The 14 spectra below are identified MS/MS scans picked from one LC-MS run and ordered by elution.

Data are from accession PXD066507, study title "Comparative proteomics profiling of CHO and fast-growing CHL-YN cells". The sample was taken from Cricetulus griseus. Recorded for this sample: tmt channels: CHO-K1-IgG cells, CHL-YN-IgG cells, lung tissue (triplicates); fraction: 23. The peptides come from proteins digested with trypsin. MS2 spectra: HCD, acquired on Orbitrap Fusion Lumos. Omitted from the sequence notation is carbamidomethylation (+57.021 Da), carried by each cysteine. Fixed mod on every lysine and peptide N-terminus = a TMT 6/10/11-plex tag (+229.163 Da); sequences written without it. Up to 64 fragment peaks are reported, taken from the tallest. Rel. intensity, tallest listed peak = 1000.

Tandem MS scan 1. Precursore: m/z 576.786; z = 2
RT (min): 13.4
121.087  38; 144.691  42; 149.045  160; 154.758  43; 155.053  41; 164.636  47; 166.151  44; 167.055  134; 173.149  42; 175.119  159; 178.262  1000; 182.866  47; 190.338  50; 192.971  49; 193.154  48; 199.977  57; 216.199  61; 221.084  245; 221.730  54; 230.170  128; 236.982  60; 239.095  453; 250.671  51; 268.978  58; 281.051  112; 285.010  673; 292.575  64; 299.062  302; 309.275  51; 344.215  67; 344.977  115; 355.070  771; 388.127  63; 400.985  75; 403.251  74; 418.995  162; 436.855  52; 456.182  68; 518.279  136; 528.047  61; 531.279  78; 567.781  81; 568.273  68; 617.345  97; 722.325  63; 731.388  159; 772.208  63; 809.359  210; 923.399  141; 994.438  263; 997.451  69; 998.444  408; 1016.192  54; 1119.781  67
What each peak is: 809.36 = y7, 731.39 = b5, 175.12 = y1, 518.28 = b3, 230.17 = cleaved tag, 617.35 = b4, 567.78 = parent-H2O²⁺, 403.25 = a2, 568.27 = parent-NH3²⁺, 344.22 = b1, 722.33 = y6
ID: NSSVNCSR
P(correct): 0.90
PTMs: only the fixed ones | Explained intensity: 16% | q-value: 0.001 | Observed mass: 1151.557 Da

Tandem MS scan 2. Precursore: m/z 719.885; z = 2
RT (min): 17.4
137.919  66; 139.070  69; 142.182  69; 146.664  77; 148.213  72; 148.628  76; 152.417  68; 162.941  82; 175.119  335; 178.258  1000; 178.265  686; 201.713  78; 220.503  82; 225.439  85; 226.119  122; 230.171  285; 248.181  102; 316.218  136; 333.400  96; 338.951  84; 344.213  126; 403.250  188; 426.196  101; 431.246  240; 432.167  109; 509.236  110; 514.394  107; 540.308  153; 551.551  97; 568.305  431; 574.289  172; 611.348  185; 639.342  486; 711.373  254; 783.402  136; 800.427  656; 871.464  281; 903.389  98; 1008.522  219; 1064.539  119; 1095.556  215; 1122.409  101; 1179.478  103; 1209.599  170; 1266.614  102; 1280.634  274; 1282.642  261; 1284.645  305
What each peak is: 800.43 = y7, 639.34 = b4, 568.31 = b3, 175.12 = y1, 230.17 = cleaved tag, 871.46 = y8, 711.37 = parent-NH3²⁺, 431.25 = b2, 1008.52 = y9, 1095.56 = y10, 403.25 = a2, 611.35 = a4, 574.29 = b9-H2O²⁺, 540.31 = a3, 783.40 = y7-NH3, 316.22 = a1, 344.21 = b1, 226.12 = PQ internal, 1064.54 = b8, 426.20 = PQAE internal
ID: NSHAPQAETVR
P(correct): 0.99
PTMs: only the fixed ones | Explained intensity: 51% | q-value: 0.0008 | Observed mass: 1437.755 Da

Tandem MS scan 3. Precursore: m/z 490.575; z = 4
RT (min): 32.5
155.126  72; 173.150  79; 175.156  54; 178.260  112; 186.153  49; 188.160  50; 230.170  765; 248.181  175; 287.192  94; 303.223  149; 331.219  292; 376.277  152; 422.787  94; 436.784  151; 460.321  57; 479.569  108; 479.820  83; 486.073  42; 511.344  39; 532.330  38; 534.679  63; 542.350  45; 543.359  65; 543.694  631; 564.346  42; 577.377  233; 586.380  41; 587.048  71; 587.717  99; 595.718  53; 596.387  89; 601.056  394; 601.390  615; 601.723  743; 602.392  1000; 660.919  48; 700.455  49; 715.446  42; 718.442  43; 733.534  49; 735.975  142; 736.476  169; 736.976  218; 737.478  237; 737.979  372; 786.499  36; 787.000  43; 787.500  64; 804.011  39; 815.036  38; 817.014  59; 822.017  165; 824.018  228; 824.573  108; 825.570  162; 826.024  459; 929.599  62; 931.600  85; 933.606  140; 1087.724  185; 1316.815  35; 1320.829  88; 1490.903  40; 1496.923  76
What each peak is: 230.17 = cleaved tag, 543.69 = y9³⁺, 331.22 = b1, 1087.72 = y6, 376.28 = y1, 436.78 = b4²⁺, 303.22 = a1, 460.32 = y4²⁺, 733.53 = y2, 486.07 = parent-H2O⁴⁺, 564.35 = b7²⁺, 511.34 = y8³⁺, 815.04 = y9²⁺
ID: TPSKPASVKK
P(correct): 0.99
PTMs: only the fixed ones | Explained intensity: 25% | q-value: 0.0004 | Observed mass: 1958.271 Da

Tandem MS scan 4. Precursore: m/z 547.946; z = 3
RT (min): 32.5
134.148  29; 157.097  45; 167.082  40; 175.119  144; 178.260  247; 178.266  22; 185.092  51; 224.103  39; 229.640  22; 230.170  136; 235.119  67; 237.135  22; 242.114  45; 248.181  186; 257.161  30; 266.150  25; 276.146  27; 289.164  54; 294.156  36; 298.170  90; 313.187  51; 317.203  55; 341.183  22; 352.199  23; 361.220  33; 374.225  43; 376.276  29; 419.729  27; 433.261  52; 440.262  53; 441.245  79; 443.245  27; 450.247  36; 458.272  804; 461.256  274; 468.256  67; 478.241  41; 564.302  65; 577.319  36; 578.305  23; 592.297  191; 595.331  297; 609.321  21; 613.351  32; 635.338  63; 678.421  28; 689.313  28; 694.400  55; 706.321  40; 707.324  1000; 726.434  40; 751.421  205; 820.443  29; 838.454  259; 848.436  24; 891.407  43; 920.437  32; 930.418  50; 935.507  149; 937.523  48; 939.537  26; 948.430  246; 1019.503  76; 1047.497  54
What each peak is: 707.32 = b5, 458.27 = y4, 595.33 = y5, 461.26 = b3, 838.45 = y8, 948.43 = b8, 751.42 = y7, 592.30 = b4, 935.51 = y9, 175.12 = y1, 230.17 = cleaved tag, 298.17 = y5²⁺, 441.25 = y4-NH3, 1019.50 = a9, 468.26 = y9²⁺, 235.12 = HP internal, 564.30 = a4, 694.40 = y6, 317.20 = b1, 1047.50 = b9, 289.16 = y5-H2O²⁺, 440.26 = y4-H2O, 433.26 = a3, 185.09 = PS internal, 930.42 = b8-H2O, 157.10 = GV internal, 242.11 = PSG internal, 891.41 = b7, 374.23 = b2, 478.24 = PSGVH internal, 167.08 = PS-H2O internal, 224.10 = PSG-H2O internal, 577.32 = y5-H2O, 294.16 = GVH internal, 361.22 = y3, 920.44 = a8, 257.16 = y2-NH3, 820.44 = y8-H2O, 689.31 = b5-H2O, 443.25 = b3-H2O, 419.73 = y8²⁺, 578.31 = y5-NH3, 229.64 = y4²⁺, 341.18 = PSGV internal, 237.14 = VH internal
ID: SGSMDPSGVHPSVR
P(correct): 0.99
PTMs: only the fixed ones | Explained intensity: 84% | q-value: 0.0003 | Observed mass: 1640.816 Da

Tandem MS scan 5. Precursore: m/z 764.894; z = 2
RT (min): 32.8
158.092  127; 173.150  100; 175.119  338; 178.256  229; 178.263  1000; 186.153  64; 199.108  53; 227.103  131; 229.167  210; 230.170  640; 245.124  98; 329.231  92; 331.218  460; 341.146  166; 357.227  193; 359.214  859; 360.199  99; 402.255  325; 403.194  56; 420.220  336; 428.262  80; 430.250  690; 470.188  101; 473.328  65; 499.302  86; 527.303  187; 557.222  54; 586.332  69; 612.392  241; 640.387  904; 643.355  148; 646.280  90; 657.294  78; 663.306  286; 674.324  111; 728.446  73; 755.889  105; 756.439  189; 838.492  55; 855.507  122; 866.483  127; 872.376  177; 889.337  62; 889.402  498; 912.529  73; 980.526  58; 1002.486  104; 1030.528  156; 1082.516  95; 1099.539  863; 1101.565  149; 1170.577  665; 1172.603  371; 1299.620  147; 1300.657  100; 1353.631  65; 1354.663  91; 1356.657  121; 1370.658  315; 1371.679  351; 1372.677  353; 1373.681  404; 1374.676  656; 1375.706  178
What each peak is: 640.39 = b4, 1099.54 = y10, 359.21 = b1, 430.25 = b2, 1170.58 = y11, 230.17 = cleaved tag, 889.40 = y8, 331.22 = a1, 175.12 = y1, 420.22 = y4, 402.26 = a2, 663.31 = y6, 612.39 = a4, 527.30 = b3, 872.38 = y8-NH3, 341.15 = PEN internal, 227.10 = PE internal, 866.48 = b6, 158.09 = y1-NH3, 755.89 = parent-H2O²⁺, 1002.49 = y9, 470.19 = PENE internal, 245.12 = y2-NH3, 1082.52 = y10-NH3, 1354.66 = b11, 646.28 = y6-NH3, 980.53 = b7, 403.19 = y4-NH3, 838.49 = a6, 557.22 = PENES internal, 199.11 = PE-CO internal
ID: EAPLPENESASR
P(correct): 0.99
PTMs: only the fixed ones | Explained intensity: 58% | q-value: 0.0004 | Observed mass: 1527.773 Da
Likely also present: QAASGLVGQENAR, charge 2, m/z 765.42; its peaks: 360.20 = y3, 674.32 = y6, 1030.53 = y10, 1101.57 = y11, 1172.60 = y12

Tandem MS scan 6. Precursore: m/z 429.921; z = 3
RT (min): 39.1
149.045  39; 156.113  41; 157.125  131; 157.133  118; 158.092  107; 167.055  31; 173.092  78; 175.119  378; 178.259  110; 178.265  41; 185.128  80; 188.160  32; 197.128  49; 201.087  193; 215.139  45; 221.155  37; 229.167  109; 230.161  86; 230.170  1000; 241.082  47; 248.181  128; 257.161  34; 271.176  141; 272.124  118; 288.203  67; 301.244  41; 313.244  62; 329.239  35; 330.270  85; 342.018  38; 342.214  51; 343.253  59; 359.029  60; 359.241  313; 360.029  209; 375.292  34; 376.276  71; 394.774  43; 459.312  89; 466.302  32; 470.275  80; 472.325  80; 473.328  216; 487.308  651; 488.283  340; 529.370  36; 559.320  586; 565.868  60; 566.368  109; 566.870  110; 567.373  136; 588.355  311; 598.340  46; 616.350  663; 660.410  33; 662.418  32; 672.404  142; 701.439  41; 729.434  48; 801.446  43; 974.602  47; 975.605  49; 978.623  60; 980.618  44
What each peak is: 230.17 = cleaved tag, 616.35 = b4, 487.31 = b3, 559.32 = y5, 175.12 = y1, 488.28 = y4, 359.24 = y3, 588.36 = a4, 201.09 = AE internal, 672.40 = y6, 271.18 = y2-NH3, 272.12 = AEA internal, 157.13 = LA-CO internal, 158.09 = y1-NH3, 459.31 = a3, 185.13 = LA internal, 470.28 = y4-H2O, 173.09 = AE-CO internal, 288.20 = y2, 342.21 = y3-NH3, 729.43 = b5, 598.34 = b4-H2O, 801.45 = y7, 701.44 = a5
ID: AVSELAEALR
P(correct): 0.99
PTMs: only the fixed ones | Explained intensity: 67% | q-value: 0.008 | Observed mass: 1286.741 Da

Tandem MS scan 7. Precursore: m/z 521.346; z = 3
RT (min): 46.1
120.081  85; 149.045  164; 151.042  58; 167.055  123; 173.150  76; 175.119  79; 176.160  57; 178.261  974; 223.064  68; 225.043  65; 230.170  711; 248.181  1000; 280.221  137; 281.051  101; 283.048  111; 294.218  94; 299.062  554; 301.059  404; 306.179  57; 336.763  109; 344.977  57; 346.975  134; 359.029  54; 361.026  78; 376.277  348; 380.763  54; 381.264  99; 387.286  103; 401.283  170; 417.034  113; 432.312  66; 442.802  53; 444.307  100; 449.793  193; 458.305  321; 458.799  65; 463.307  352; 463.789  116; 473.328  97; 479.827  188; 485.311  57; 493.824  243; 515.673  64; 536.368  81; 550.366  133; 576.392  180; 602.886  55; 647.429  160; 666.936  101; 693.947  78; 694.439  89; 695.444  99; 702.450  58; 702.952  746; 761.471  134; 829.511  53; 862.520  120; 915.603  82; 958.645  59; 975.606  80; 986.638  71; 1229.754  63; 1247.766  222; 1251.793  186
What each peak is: 230.17 = cleaved tag, 463.31 = y2, 376.28 = y1, 458.31 = b4²⁺, 493.82 = b5²⁺, 449.79 = b4-NH3²⁺, 576.39 = y3, 401.28 = b3²⁺, 647.43 = y4, 761.47 = y5, 550.37 = b6²⁺, 862.52 = y6, 294.22 = b1²⁺, 915.60 = b4, 975.61 = y7, 986.64 = b5, 515.67 = parent-NH3³⁺, 958.65 = a5, 485.31 = b5-NH3²⁺
ID: KLTNALSK
P(correct): 0.99
PTMs: only the fixed ones | Explained intensity: 32% | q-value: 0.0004 | Observed mass: 1561.016 Da

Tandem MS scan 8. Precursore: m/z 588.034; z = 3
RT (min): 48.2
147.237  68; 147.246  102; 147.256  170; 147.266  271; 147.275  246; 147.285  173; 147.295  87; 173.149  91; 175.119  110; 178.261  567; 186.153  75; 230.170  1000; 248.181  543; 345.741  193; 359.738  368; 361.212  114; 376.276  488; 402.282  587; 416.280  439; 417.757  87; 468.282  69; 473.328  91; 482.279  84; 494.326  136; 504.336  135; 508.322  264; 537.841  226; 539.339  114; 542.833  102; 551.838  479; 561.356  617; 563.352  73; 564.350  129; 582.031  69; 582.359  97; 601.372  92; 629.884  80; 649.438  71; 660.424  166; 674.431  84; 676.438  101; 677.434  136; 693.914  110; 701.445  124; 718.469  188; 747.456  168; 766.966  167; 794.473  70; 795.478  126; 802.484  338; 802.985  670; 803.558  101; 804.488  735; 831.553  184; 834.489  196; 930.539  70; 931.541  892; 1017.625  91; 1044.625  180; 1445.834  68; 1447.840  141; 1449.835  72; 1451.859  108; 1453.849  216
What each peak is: 230.17 = cleaved tag, 931.54 = y7, 561.36 = y3, 376.28 = y1, 551.84 = b6²⁺, 416.28 = b3²⁺, 359.74 = b2²⁺, 508.32 = b5²⁺, 834.49 = y6, 718.47 = b2, 831.55 = b3, 1044.63 = y8, 747.46 = y5, 660.42 = y4, 504.34 = y2, 701.45 = y9²⁺, 361.21 = b1, 693.91 = b9²⁺, 542.83 = b6-H2O²⁺, 803.56 = a3, 582.36 = parent-NH3³⁺, 601.37 = b7²⁺, 629.88 = b8²⁺, 582.03 = parent-H2O³⁺
ID: MKLPSSVGQK
P(correct): 0.99
PTMs: only the fixed ones | Explained intensity: 47% | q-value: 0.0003 | Observed mass: 1761.080 Da

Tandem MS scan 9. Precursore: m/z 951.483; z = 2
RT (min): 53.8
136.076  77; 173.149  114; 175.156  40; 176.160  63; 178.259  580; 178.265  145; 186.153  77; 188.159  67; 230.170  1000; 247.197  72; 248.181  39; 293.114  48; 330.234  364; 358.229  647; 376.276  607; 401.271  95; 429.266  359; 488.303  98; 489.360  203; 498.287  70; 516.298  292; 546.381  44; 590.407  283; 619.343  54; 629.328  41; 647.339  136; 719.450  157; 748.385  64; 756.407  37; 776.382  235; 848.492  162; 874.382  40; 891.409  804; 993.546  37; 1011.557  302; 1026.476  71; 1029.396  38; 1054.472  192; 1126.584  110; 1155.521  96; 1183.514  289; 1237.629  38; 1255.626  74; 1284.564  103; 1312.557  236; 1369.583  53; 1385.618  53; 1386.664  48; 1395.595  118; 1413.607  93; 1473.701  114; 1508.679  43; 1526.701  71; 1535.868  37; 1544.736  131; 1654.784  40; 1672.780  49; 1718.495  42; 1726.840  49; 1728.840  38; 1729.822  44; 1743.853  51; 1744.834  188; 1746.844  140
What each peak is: 230.17 = cleaved tag, 891.41 = b6, 358.23 = b1, 376.28 = y1, 330.23 = a1, 429.27 = b2, 1011.56 = y6, 516.30 = b3, 1183.51 = b8, 590.41 = y3, 1312.56 = b9, 776.38 = b5, 489.36 = y2, 1054.47 = b7, 848.49 = y5, 719.45 = y4, 647.34 = b4, 1544.74 = y11, 1395.60 = b10-H2O, 1473.70 = y10, 1126.58 = y7, 1284.56 = a9, 488.30 = a3, 1155.52 = a8, 401.27 = a2, 1413.61 = b10, 136.08 = immonium Y, 1255.63 = y8, 1026.48 = a7, 1526.70 = b11, 498.29 = b3-H2O, 748.39 = a5, 619.34 = a4, 1385.62 = a10, 1386.66 = y9, 293.11 = YE internal, 1508.68 = b11-H2O, 629.33 = b4-H2O, 874.38 = b6-NH3, 993.55 = y6-H2O
ID: QASMEDYEETIK
P(correct): 0.99
PTMs: only the fixed ones | Explained intensity: 79% | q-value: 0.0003 | Observed mass: 1900.951 Da

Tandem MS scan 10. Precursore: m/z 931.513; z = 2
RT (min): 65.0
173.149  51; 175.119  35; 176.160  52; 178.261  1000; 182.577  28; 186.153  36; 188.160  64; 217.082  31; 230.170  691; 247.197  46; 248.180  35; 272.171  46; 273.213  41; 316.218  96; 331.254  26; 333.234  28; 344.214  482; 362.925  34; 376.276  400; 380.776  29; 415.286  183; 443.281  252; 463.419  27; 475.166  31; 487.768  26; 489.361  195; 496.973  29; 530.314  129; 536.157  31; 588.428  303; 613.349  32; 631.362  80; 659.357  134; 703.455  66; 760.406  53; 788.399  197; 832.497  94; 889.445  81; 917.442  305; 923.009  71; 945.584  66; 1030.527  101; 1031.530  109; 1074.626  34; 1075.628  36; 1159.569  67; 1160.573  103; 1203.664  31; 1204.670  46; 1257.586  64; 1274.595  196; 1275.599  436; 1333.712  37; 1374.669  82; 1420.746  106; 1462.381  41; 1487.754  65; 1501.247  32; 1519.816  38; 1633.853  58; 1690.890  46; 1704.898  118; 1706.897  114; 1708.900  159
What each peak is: 230.17 = cleaved tag, 344.21 = b1, 376.28 = y1, 917.44 = b6, 588.43 = y3, 443.28 = b2, 788.40 = b5, 1274.60 = b9, 489.36 = y2, 415.29 = a2, 659.36 = b4, 530.31 = b3, 1031.53 = b7+i, 1030.53 = b7, 316.22 = a1, 832.50 = y5, 889.45 = a6, 631.36 = a4, 1159.57 = b8, 945.58 = y6, 703.46 = y4, 760.41 = a5, 1204.67 = y8+i, 1075.63 = y7+i, 1074.63 = y7, 475.17 = SEEE internal, 1203.66 = y8, 217.08 = SE internal
ID: NVSEEEIEDVLK
P(correct): 0.99
PTMs: only the fixed ones | Explained intensity: 58% | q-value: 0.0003 | Observed mass: 1861.011 Da

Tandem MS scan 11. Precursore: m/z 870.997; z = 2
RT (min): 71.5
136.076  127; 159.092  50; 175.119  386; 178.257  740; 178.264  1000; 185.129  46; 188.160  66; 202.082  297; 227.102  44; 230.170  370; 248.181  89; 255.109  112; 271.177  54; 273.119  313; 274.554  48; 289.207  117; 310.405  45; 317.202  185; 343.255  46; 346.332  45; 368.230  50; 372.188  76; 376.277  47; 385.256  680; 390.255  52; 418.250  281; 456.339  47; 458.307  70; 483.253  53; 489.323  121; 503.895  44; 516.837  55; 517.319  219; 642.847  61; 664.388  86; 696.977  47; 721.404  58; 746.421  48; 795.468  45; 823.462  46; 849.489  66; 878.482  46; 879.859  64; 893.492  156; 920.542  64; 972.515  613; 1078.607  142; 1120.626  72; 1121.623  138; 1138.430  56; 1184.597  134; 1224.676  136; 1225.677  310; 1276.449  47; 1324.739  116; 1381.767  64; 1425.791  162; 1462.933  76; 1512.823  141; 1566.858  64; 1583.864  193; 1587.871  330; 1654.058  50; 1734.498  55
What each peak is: 175.12 = y1, 230.17 = cleaved tag, 418.25 = b2, 517.32 = b3, 317.20 = b1, 893.49 = b7, 1224.68 = y11, 136.08 = immonium Y, 489.32 = a3, 289.21 = a1, 664.39 = b4, 1120.63 = b9, 458.31 = y4, 1566.86 = b13, 721.40 = b5, 271.18 = y2-NH3, 390.26 = a2
ID: STVFGTALNYVALR
P(correct): 0.99
PTMs: only the fixed ones | Explained intensity: 26% | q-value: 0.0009 | Observed mass: 1739.979 Da

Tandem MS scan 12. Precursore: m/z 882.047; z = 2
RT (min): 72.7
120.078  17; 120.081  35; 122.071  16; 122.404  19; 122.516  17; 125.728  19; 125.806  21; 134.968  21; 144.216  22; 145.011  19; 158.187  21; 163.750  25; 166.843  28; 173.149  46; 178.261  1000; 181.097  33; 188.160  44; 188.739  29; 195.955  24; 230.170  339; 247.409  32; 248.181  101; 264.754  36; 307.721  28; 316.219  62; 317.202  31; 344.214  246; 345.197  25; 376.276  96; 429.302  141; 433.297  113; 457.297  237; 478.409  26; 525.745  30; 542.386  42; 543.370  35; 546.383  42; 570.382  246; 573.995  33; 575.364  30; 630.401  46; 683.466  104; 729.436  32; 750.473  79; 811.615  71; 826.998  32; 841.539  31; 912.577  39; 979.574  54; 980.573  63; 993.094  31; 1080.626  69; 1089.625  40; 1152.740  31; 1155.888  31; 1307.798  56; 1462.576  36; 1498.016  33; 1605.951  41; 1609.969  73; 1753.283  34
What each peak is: 230.17 = cleaved tag, 570.38 = b3, 344.21 = b1, 457.30 = b2, 429.30 = a2, 433.30 = y2, 683.47 = b4, 376.28 = y1, 750.47 = y5, 1080.63 = y9, 980.57 = y8+i, 316.22 = a1, 979.57 = y8, 546.38 = y3, 542.39 = a3, 912.58 = b7, 120.08 = immonium F, 841.54 = b6
ID: NILLTGATGFLGK
P(correct): 0.99
PTMs: only the fixed ones | Explained intensity: 46% | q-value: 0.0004 | Observed mass: 1762.079 Da

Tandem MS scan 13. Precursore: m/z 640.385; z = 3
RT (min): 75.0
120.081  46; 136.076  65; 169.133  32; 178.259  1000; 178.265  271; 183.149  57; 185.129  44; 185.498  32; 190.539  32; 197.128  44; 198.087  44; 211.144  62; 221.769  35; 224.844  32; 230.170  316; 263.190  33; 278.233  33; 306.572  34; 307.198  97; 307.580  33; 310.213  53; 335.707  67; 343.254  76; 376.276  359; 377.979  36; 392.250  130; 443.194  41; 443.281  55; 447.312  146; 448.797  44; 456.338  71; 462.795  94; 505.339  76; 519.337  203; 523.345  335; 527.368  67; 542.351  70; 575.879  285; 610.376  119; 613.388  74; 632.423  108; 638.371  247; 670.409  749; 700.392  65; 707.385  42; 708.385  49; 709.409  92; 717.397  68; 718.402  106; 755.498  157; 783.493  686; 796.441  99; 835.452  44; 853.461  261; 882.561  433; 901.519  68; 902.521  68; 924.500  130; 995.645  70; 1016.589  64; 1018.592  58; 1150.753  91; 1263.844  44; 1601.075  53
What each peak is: 670.41 = b5, 783.49 = b6, 882.56 = b7, 376.28 = y1, 523.35 = y2, 230.17 = cleaved tag, 853.46 = y6, 638.37 = y3, 755.50 = a6, 924.50 = y7, 796.44 = y5, 709.41 = y4, 613.39 = b4, 542.35 = b3, 995.65 = b8, 443.28 = b2, 120.08 = immonium F, 185.13 = LA internal, 835.45 = y6-H2O
ID: VNVAGLVLAGSADFK
P(correct): 0.99
PTMs: only the fixed ones | Explained intensity: 50% | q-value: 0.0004 | Observed mass: 1918.133 Da
Likely also present: ALESSIAPIVIFASNR, charge 3, m/z 639.71; its peaks: 707.39 = y6, 717.40 = b5, 901.52 = b7, 1016.59 = y9

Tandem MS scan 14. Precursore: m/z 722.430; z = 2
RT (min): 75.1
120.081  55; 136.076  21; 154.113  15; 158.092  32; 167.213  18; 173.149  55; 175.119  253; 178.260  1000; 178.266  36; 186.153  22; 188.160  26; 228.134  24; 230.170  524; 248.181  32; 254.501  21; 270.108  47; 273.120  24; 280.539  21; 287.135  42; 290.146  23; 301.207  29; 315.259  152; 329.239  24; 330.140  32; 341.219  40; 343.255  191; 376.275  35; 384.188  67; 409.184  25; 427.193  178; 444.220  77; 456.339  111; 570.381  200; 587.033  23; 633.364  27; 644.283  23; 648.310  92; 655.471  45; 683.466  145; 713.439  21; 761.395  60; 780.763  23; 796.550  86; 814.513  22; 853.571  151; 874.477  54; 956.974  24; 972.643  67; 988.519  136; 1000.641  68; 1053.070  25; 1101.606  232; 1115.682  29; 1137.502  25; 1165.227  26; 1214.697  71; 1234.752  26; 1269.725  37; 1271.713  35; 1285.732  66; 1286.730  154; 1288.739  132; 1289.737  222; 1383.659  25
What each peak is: 230.17 = cleaved tag, 175.12 = y1, 1101.61 = y10, 570.38 = b3, 343.26 = b1, 427.19 = y4-NH3, 315.26 = a1, 853.57 = b6, 683.47 = b4, 988.52 = y9, 456.34 = b2, 648.31 = y6, 796.55 = b5, 444.22 = y4, 1000.64 = b7, 972.64 = a7, 761.40 = y7, 120.08 = immonium F, 874.48 = y8, 270.11 = PGD internal, 655.47 = a4, 341.22 = INL internal, 158.09 = y1-NH3, 330.14 = y3-NH3, 228.13 = IN internal, 273.12 = y2-NH3, 290.15 = y2
ID: IINLLGFPGDR
P(correct): 0.99
PTMs: only the fixed ones | Explained intensity: 55% | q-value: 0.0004 | Observed mass: 1442.845 Da